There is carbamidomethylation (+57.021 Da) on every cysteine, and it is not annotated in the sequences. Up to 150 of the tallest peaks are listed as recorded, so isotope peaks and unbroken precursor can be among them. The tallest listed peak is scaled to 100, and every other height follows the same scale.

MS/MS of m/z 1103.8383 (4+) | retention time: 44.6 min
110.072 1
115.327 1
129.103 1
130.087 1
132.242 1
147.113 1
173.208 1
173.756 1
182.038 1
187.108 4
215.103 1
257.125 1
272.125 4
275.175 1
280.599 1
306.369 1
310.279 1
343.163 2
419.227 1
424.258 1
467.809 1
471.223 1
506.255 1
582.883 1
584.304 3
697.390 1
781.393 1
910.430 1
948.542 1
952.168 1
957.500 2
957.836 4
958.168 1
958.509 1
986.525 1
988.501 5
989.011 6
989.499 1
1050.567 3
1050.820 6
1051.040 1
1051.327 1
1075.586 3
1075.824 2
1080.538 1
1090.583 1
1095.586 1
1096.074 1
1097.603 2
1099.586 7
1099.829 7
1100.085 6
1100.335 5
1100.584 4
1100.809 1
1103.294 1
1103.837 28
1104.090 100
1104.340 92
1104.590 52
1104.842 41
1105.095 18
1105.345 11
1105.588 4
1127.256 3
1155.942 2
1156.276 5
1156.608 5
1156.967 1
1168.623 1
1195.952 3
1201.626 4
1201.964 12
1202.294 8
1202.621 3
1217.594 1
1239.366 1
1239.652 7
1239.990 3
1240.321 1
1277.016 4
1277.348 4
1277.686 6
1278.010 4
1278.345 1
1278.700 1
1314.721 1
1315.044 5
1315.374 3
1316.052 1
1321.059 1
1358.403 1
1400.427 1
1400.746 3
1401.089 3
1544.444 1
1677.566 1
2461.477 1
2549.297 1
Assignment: DVGAQILLHSHKKDILMHRWRYPSLSLHGIEGAFSGSGAK [90%]
Modifications: none; Molecular formula: C198H311N59O54S; Precursor mass error: +2.6 ppm; Explained intensity: 71%; Backbone bonds with an ion: 17 of 39; Protein match: Cytosolic non-specific dipeptidase (CNDP2, Q96KP4); Protein positions: 290-329; Taxon: Homo sapiens; Observed mass: 4411.324 Da
Fragment ions: 110.072 imm H, 129.103 y1-H2O, 130.087 y1-NH3, 147.113 y1, 187.108 a2, 215.103 b2, 257.125 internal GAQ, 272.125 b3, 275.175 y3, 343.163 b4, 419.227 y5, 471.223 b5, 506.255 y6, 584.304 b6, 697.390 b7, 781.393 y9, 910.430 y10, 957.500 y26+++, 957.836 y26+++ isotope, 958.168 y26+++ 2nd isotope, 958.509 y26+++ 3rd isotope, 1080.538 y12, 1099.586 p-NH3++++, 1099.829 p-NH3++++ isotope, 1100.085 p-NH3++++ 2nd isotope, 1100.335 p-NH3++++ 3rd isotope, 1103.837 p++++, 1104.090 p++++ isotope, 1104.340 p++++ 2nd isotope, 1104.590 p++++ 3rd isotope, 1155.942 y31+++, 1156.276 y31+++ isotope, 1156.608 y31+++ 2nd isotope, 1201.626 y32+++, 1201.964 y32+++ isotope, 1202.294 y32+++ 2nd isotope, 1202.621 y32+++ 3rd isotope, 1217.594 y13, 1277.016 y34+++, 1277.348 y34+++ isotope, 1277.686 y34+++ 2nd isotope, 1278.010 y34+++ 3rd isotope, 1314.721 y35+++, 1315.044 y35+++ isotope, 1315.374 y35+++ 2nd isotope

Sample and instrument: Sample source (organism): Homo sapiens. The protein sample was treated with trypsin for digestion. Method used for fragmentation: HCD.